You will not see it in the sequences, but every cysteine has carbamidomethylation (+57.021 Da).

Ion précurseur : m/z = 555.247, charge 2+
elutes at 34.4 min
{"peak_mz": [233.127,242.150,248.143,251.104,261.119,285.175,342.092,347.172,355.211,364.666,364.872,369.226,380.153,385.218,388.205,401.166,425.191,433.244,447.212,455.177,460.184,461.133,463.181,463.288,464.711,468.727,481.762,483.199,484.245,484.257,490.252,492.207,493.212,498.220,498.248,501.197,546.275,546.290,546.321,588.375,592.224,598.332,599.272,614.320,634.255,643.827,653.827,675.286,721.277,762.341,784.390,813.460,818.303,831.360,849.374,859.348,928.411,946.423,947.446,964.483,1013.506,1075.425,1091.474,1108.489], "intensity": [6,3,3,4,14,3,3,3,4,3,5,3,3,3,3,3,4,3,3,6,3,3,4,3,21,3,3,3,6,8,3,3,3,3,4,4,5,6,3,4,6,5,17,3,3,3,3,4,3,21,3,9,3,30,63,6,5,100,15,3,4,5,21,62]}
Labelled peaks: 233.127 -> a2; 251.104 -> int SY; 261.119 -> b2; 355.211 -> y3; 425.191 -> y7 2+; 463.181 -> int PSYD; 464.711 -> y8-H2O 2+; 484.257 -> y4; 493.212 -> b4-H2O; 592.224 -> int PSYDE; 599.272 -> y5; 762.341 -> y6; 831.360 -> y7-H2O; 849.374 -> y7; 928.411 -> y8-H2O; 946.423 -> y8
Shortlist:
#1 YPSYDEAHK (99%)
Mods: none; Formula: C50H68N12O17; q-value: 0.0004; From protein: Inositol monophosphatase (CCNA_00309, A0A0H3C6H7); Protein positions: 38-46; Precursor neutral mass: 1108.479 Da; Residues the ladder does not order: A7-K9

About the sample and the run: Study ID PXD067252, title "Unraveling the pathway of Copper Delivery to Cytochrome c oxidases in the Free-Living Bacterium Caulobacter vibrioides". Species: Caulobacter vibrioides NA1000. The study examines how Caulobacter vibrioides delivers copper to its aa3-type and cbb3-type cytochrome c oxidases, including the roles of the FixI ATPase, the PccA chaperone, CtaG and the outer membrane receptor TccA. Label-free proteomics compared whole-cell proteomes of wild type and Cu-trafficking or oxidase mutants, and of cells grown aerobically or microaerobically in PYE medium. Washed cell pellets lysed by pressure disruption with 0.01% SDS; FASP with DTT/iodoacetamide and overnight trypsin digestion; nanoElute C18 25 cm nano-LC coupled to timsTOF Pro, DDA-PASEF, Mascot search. Sample conditions: strain: NA1000; material: whole cells. Peptides were generated by digestion with trypsin. Instrument for these spectra: timsTOF Pro.